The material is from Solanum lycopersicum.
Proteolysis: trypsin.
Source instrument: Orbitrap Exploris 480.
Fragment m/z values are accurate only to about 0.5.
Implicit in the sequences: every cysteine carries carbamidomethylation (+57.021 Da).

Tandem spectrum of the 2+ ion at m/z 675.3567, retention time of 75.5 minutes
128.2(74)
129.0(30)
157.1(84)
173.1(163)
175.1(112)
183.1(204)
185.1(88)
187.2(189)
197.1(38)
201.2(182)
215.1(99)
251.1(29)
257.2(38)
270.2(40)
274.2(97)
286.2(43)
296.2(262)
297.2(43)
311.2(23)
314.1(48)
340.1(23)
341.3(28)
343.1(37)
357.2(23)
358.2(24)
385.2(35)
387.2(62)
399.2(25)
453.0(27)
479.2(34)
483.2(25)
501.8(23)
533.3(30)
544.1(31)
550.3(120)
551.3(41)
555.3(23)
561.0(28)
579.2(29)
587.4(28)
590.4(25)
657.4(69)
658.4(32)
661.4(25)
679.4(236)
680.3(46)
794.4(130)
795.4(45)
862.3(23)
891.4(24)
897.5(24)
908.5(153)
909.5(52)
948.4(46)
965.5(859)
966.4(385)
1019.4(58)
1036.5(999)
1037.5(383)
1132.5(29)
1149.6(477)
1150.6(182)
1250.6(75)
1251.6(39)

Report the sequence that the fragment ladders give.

The precursor is at m/z 675.3567, its charge is 2+, and its neutral mass is 1348.699 Da.

y series, read from the C-terminus, beginning at water plus a proton (19.018):
y1 175.1: +156.1 = R
y2 274.2: +99.1 = V
y3 387.2: +113.0 = L/I
y4 550.3: +163.1 = Y
y5 679.4: +129.1 = E
y6 794.4: +115.0 = D
y7 908.5: +114.1 = N
y8 965.5: +57.0 = G
y9 1036.5: +71.0 = A
y10 1149.6: +113.1 = L/I
y11 1250.6: +101.0 = T
Beyond the last y ion, up to the whole peptide (MH+): 99.1 = V

Take a proton (1.007) as the start and read the b series from the N-terminus:
b2 201.2: +200.2 = possibly A + E, or L/I + S, or T + V (order not shown)
b3 314.1: +112.9 = L/I
b4 385.2: +71.1 = A

The assignment is VTLAGNDEYIVR, and calculation gives its mass as 1348.699 Da. The steps do not tell L from I, so the letters chosen there are not shown by the ladders.

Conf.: near certain
Fragment assignments: 1036.5 y9; 965.5 y8; 1149.6 y10; 966.4 y8 isotope; 1037.5 y9 isotope; 296.2 b3-H2O; 679.4 y5; 183.1 b2-H2O; 201.2 b2; 1150.6 y10 isotope; 173.1 a2; 908.5 y7; 794.4 y6; 550.3 y4; 175.1 y1; 274.2 y2; 157.1 y1-H2O; 1250.6 y11; 387.2 y3; 1019.4 y9-NH3; 909.5 y7 isotope; 314.1 b3; 680.3 y5 isotope; 948.4 y8-NH3; 795.4 y6 isotope; 286.2 a3; 551.3 y4 isotope; 1251.6 y11 isotope; 257.2 y2-NH3; 385.2 b4; 533.3 y4-NH3; 1132.5 y10-NH3; 483.2 y8++; 661.4 y5-H2O; 891.4 y7-NH3; 357.2 a4